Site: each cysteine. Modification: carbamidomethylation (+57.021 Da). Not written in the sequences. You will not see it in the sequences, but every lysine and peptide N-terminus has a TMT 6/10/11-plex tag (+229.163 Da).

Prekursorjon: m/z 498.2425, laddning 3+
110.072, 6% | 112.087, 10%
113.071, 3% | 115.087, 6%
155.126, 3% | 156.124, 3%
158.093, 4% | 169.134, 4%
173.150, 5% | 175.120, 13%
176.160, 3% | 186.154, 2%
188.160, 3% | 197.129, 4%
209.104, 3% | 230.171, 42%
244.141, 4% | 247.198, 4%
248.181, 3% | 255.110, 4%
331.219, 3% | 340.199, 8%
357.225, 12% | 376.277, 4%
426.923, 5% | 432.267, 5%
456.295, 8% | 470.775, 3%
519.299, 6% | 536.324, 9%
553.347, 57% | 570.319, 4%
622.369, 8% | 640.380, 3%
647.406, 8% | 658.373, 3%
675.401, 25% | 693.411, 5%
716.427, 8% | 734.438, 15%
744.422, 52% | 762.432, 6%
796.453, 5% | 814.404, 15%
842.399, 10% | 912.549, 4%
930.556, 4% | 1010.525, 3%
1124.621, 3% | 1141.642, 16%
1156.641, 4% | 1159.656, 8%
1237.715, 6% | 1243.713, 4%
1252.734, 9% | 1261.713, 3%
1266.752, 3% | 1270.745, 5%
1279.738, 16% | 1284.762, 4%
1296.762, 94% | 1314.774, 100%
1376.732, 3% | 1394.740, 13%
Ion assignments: 175.120 (y1+); 331.219 (b1+); 432.267 (b2+); 519.299 (b3+); 675.401 (b4+); 842.399 (b5+); 158.093 (y1-NH3+); 244.141 (y2-H3PO4+); 357.225 (y3-H3PO4+); 456.295 (y4-H3PO4+); 553.347 (y5-H3PO4+); 658.373 (b4-NH3+); 744.422 (b5-H3PO4+); 470.775 (b7-H3PO4++); 647.406 (a4+); 814.404 (a5+); 112.087 (imm. R-NH3); 230.171 (tag ion)
Putative peptide: TTSRS(+79.97)PVLS(+79.97)R [99%]
Theoretical neutral mass: 1491.7051 Da
Explained intensity: 39%
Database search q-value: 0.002
Precursor neutral mass: 1491.706 Da
Residues the ladder does not order: P6-S9

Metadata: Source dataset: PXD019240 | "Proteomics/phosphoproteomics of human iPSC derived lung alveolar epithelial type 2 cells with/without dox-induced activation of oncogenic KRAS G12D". The origin of the sample is Homo sapiens. Sample conditions: strain: iPSC line with NKX2-1 GFP and SFTPC tdTomato reporters; material: iPSC-derived alveolar epithelial type 2 cells; genotype: doxycycline-inducible KRAS G12D in AAVS1; extract: phosphopeptide enrichment; tmt mix: doxycycline vs vehicle. Proteins were digested with trypsin. The mass spectrometer was Q Exactive HF-X. The software merged each recognised isotope cluster into one peak at charge 1.